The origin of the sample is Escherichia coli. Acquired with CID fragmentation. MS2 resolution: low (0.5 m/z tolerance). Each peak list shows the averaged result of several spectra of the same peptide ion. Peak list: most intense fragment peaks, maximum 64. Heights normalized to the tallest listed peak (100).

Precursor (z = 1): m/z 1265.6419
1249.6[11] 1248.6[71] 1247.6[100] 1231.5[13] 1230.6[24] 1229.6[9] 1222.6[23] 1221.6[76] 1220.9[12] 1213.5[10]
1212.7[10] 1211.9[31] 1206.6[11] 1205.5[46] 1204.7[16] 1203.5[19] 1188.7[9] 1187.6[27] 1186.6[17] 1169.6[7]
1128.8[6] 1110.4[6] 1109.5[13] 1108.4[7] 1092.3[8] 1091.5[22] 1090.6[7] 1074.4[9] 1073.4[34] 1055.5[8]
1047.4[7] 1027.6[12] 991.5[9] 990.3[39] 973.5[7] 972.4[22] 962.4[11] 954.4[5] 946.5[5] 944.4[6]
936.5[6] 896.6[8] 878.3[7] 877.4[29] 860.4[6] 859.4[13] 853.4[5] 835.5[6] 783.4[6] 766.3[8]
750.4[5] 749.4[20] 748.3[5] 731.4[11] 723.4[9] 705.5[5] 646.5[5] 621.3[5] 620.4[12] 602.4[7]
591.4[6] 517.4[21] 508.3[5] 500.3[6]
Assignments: 517.4: y_4; 1027.6: y_8; 620.4: b_5; 749.4: b_6; 877.4: b_7; 990.3: b_8; 1091.5: b_9; 731.4: b_6-H2O; 859.4: b_7-H2O; 972.4: b_8-H2O; 1073.4: b_9-H2O; 1247.6: p-H2O; 621.3: b_5 M+1; 750.4: b_6 M+1; 860.4: b_7-H2O M+1; 878.3: b_7 M+1; 973.5: b_8-H2O M+1; 1074.4: b_9-H2O M+1; 1092.3: b_9 M+1
Best match: HTMIHEQITR
Confidence: 99%
Formula: C53H88N18O16S
Theoretical neutral mass: 1264.6346 Da
Bonds covered: 6 of 9
Protein: Citrate synthase (gltA, P0ABH7)
Species: Escherichia coli
Residues whose order the peaks leave open: H1-T2, M3-H5